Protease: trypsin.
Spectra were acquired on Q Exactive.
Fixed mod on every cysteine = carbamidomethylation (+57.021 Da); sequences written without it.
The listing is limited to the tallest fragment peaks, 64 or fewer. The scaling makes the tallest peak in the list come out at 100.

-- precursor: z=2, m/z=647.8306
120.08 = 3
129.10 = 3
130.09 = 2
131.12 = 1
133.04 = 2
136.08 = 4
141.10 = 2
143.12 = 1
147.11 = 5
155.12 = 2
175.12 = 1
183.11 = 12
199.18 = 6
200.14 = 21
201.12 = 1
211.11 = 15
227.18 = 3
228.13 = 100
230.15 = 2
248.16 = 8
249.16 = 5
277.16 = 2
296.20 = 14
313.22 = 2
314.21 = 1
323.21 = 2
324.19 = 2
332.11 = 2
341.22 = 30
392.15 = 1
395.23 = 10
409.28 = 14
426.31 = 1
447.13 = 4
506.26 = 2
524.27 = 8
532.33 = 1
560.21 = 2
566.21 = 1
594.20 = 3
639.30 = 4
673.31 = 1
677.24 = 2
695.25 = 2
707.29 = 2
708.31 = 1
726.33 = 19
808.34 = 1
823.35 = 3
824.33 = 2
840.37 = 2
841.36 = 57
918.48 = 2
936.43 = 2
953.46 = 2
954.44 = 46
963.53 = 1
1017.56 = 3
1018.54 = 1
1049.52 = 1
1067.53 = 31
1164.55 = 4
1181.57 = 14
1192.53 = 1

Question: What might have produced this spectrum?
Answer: INLLDSN[Deamidated]EFTK (near certain)

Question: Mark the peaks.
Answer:
  228.13 b2
  841.36 y7
  954.44 y8
  1067.53 y9
  341.22 b3
  200.14 a2
  726.33 y6
  211.11 b2-17
  1181.57 y10
  395.23 y3
  248.16 y2
  524.27 y4
  199.18 internal-LL-28
  147.11 y1
  639.30 y5
  447.13 internal-DSN[Deamidated]E
  1164.55 y10-17
  227.18 internal-LL
  129.10 y1-18
  823.35 y7-18
  120.08 imm(F)
  324.19 b3-17
  506.26 y4-18
  313.22 a3
  230.15 y2-18
  824.33 y7-17
  936.43 y8-18
  323.21 b3-18
  332.11 internal-SN[Deamidated]E
  130.09 y1-17
  392.15 internal-N[Deamidated]EF
  1049.52 y9-18

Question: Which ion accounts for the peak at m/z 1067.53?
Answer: Ion y9 is the peak at m/z 1067.53: the last 9 residues (LLDSNEFTK), charge 1+.

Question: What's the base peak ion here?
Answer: The peak at m/z 228.13 is assigned to b2, which represents the first 2 residues (IN), charge 1+.

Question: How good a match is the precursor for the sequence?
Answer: Calculated m/z 647.8299 implies an error of +1.1 ppm.